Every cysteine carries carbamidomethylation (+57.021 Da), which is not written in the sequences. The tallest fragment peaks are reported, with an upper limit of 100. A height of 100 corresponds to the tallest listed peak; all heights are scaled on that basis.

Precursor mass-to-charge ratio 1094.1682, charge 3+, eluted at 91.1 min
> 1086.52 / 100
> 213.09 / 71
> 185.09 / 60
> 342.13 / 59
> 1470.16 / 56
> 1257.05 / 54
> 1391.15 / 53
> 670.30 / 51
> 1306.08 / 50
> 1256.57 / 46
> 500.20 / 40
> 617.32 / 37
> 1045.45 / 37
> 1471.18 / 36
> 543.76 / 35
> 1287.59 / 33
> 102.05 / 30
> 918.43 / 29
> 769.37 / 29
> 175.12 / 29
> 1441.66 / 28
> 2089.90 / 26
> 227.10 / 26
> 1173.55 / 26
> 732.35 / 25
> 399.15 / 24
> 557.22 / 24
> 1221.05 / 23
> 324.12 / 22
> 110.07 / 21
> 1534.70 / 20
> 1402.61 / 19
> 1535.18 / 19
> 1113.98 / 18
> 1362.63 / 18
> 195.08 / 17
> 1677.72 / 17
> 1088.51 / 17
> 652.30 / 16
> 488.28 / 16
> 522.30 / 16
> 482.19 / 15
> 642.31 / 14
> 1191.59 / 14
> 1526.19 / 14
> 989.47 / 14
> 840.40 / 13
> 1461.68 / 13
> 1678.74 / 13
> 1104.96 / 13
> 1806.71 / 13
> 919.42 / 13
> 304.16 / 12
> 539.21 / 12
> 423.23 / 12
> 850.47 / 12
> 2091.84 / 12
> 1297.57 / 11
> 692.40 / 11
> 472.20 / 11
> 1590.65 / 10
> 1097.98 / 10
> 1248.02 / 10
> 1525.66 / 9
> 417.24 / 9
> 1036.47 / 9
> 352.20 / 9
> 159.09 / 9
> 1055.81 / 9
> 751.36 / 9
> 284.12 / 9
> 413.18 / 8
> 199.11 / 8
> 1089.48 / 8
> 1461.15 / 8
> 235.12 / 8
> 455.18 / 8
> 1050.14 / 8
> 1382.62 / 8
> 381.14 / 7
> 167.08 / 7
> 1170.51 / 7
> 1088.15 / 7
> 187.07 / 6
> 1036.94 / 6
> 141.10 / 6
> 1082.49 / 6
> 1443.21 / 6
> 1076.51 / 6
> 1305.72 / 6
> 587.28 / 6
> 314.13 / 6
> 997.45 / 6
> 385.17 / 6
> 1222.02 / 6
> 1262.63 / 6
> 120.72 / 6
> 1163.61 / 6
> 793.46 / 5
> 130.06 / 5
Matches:
1) DPEGTGLVATLHPWESGMDNSPAWDEALER 99%
Modified residues: none
Chemical formula: C142H210N38O50S
Explained intensity: 79%
Bond coverage: 24 of 29
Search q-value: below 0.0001
Measured neutral mass: 3279.483 Da
Assigned peaks: 1086.52 is y9, 213.09 is b2, 185.09 is a2, 342.13 is b3, 1391.15 is y25++, 670.30 is b7, 1306.08 is y23++, 1256.57 is y22++, 500.20 is b5, 617.32 is y5, 1045.45 is y18++, 543.76 is y9++, 1287.59 is y11, 102.05 is imm E, 918.43 is y7, 769.37 is b8, 175.12 is y1, 1441.66 is y26++, 2089.90 is y18, 227.10 is PE internal, 1173.55 is y10, 732.35 is y6, 399.15 is b4, 557.22 is b6, 1221.05 is y21++, 324.12 is b3-H2O, 110.07 is imm H, 1534.70 is y28++, 1402.61 is y12, 1113.98 is y19++, 1362.63 is y24++, 195.08 is b2-H2O, 1677.72 is y15, 652.30 is b7-H2O, 488.28 is y4, 482.19 is b5-H2O, 642.31 is a7, 1191.59 is b12, 1526.19 is y28-NH3++, 989.47 is y8, 840.40 is b9, 1461.68 is y27-NH3++, 1104.96 is y19-H2O++, 304.16 is y2, 539.21 is b6-H2O, 423.23 is ATLH internal, 1297.57 is y23-NH3++, 472.20 is a5, 1097.98 is b21++, 417.24 is y3, 352.20 is TLH internal, 159.09 is imm W, 751.36 is b8-H2O, 284.12 is PEG internal, 413.18 is PWE internal, 199.11 is PE-CO internal, 1089.48 is b21-NH3++, 235.12 is HP internal, 1382.62 is y25-NH3++, 381.14 is b4-H2O, 1170.51 is y20++, 1088.15 is p-H2O+++, 187.07 is EG internal, 1036.94 is y18-NH3++, 587.28 is y10++, 314.13 is a3, 997.45 is b19++, 385.17 is PEGT internal, 1163.61 is a12

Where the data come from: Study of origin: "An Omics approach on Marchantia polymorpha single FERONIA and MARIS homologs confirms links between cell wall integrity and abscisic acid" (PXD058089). The sample is from Marchantia polymorpha. Sample conditions: run type: fraction series; material: thallus with rhizoids; pooled conditions: Tak-1, Tak-2, Mpfer-1, Mpmri-1; extract: strong cation exchange fractionation; fraction: SCX fraction 8. The digestion used trypsin. Data were collected with HCD fragmentation on Q Exactive Plus.